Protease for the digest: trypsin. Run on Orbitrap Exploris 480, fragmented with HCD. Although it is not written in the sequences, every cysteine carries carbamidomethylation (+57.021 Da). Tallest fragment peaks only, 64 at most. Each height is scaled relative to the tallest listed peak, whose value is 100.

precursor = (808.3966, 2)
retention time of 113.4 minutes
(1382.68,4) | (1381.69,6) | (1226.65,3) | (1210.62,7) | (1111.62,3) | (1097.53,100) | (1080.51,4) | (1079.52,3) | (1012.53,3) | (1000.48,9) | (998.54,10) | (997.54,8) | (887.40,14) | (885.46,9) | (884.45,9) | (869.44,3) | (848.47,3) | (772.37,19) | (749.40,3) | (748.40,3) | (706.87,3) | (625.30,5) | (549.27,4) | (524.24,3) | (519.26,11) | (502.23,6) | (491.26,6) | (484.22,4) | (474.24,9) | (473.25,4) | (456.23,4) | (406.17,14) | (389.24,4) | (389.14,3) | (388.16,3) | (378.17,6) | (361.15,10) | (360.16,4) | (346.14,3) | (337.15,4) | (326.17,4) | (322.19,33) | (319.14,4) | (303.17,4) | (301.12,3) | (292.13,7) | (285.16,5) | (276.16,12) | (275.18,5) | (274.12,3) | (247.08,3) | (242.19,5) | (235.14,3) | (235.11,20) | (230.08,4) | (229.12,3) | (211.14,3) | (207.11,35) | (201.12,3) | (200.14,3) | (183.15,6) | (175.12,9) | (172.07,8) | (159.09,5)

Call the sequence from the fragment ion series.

Given a precursor m/z of 808.3966 and a charge of 2+, the neutral mass equals 1614.779 Da.

The y ions, taken from the C-terminus, build up from water plus a proton (19.018):
y1 175.12: +156.10 = R
y2 322.19: +147.07 = F
y4 524.24: +202.05 = a gap, perhaps D + S
y5 625.30: +101.06 = T
y6 772.37: +147.07 = F
y7 887.40: +115.03 = D
y8 1000.48: +113.08 = L/I
y9 1097.53: +97.05 = P
y10 1210.62: +113.09 = L/I
y12 1381.69: +171.07 = a gap, perhaps G + N
From the last y ion to the intact peptide (MH+): 234.10 = a gap, perhaps A + Y, or F + S, or H + P

With a proton (1.007) as the starting point, the b ladder from the N-terminus reads:
b2 235.11: +234.10 = a gap, perhaps A + Y, or F + S, or H + P
b3 292.13: +57.02 = G
b4 406.17: +114.04 = N
b5 519.26: +113.09 = L/I

Putting the steps together: (234.10 Da)GNLPLDFT(202.05 Da)FR. This is not a full sequence. Leu and Ile weigh the same, so both are written L.

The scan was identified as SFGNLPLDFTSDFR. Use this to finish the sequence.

- SF: calculated 234.100, observed 234.10
- SD: calculated 202.059, observed 202.05
The peptide's calculated mass is 1614.768 Da.

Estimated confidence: secure
Fragment ions: 175.12 -> y1, 322.19 -> y2, 524.24 -> y4, 625.30 -> y5, 772.37 -> y6, 887.40 -> y7, 1000.48 -> y8, 1097.53 -> y9, 549.27 -> y9++, 1210.62 -> y10, 1381.69 -> y12, 235.11 -> b2, 292.13 -> b3, 406.17 -> b4, 519.26 -> b5, 1079.52 -> y9-H2O, 1080.51 -> y9-NH3, 274.12 -> b3-H2O, 388.16 -> b4-H2O, 389.14 -> b4-NH3, 502.23 -> b5-NH3, 207.11 -> a2, 491.26 -> a5, 172.07 -> internal-GN, 183.15 -> internal-LP-CO, 201.12 -> internal-LD-CO, 211.14 -> internal-LP, 229.12 -> internal-LD, 285.16 -> internal-GNL, 319.14 -> internal-FGN, 326.17 -> internal-PLD